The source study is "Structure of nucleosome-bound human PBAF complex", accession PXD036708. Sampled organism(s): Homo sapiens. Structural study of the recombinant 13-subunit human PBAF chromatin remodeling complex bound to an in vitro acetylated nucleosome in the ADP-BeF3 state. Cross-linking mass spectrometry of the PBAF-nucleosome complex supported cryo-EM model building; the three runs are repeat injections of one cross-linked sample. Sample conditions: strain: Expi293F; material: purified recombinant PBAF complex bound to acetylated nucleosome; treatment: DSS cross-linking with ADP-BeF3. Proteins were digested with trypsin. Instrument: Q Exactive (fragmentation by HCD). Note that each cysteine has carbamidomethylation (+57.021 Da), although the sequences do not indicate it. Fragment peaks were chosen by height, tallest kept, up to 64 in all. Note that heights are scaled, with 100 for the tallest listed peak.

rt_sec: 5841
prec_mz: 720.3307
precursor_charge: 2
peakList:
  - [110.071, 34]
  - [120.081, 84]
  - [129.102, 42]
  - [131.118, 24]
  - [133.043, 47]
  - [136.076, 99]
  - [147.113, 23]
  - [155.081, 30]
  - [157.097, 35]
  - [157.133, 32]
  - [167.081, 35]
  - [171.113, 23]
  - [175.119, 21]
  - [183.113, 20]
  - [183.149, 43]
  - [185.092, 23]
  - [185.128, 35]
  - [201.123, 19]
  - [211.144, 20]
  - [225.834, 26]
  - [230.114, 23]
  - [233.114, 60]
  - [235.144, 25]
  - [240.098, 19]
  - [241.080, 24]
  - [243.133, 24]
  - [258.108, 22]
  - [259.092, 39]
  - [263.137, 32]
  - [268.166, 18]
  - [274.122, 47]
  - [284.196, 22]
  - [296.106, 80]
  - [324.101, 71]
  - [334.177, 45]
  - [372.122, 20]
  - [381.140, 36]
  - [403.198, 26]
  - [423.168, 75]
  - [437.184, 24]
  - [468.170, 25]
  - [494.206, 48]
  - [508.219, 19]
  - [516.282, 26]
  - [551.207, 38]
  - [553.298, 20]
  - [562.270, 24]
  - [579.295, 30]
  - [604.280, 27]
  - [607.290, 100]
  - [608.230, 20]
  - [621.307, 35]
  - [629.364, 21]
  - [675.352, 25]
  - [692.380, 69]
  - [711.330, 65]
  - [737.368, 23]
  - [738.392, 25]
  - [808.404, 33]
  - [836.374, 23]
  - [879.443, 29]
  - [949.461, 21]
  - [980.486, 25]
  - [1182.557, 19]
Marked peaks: y2 (233.114), b4 (381.140), b5 (468.170), b6-H2O (551.207), y5 (604.280), b7-H2O (608.230), prec-H2O 2+ (711.330), b9 (836.374), b10 (949.461)
Possible identities:
* (pyro)-QGDPSTGPIIEEVD (fairly confident)
Mods: cyclisation to pyroglutamate on the N-terminus
Calculated mass: 1438.6464 Da
Precursor error: +0.3 ppm
Bond coverage: 5 of 13
Neutral mass: 1438.647 Da